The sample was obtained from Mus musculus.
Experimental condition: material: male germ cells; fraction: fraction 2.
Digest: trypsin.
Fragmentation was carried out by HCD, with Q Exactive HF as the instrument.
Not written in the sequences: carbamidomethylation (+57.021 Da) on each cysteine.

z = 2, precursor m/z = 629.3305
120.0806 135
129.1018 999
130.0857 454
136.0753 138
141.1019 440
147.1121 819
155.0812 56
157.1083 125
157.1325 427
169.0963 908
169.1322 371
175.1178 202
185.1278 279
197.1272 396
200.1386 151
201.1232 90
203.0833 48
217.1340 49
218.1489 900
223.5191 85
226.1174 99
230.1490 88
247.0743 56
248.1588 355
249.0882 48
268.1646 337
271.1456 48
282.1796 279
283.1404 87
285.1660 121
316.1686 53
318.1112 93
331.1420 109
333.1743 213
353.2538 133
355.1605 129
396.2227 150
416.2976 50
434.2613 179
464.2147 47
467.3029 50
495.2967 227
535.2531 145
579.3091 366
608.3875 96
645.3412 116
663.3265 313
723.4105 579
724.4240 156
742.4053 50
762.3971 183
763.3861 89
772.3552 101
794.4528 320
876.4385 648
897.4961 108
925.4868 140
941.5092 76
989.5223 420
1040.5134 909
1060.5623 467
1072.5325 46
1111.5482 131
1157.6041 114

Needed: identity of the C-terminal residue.
The residue is lysine (K).

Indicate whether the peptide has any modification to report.
No, there is none to report.

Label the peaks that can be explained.
- y1, 147.11
- y2, 218.15
- y3, 333.17
- y4, 464.21
- y5, 535.25
- y8, 876.44
- b2, 285.17
- b4, 495.30
- b5, 608.39
- b6, 723.41
- b7, 794.45
- b8, 925.49
- b9, 1040.51
- b10, 1111.55
- y1-H2O, 129.10
- y1-NH3, 130.09
- y2-H2O, 200.14
- y2-NH3, 201.12
- a4, 467.30
- a8, 897.50
- int DAM, 318.11

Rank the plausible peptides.
RQPILDAMDAK (very strong)

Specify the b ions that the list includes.
b2, b4, b5, b6, b7, b8, b9 and b10.

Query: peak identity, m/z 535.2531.
The annotation at m/z 535.2531 is y5, which stands for the last 5 residues (AMDAK), charge 1+.

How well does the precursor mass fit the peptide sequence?
Calc. m/z 629.3346, error -6.6 ppm.

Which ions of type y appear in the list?
y1, y2, y3, y4, y5 and y8.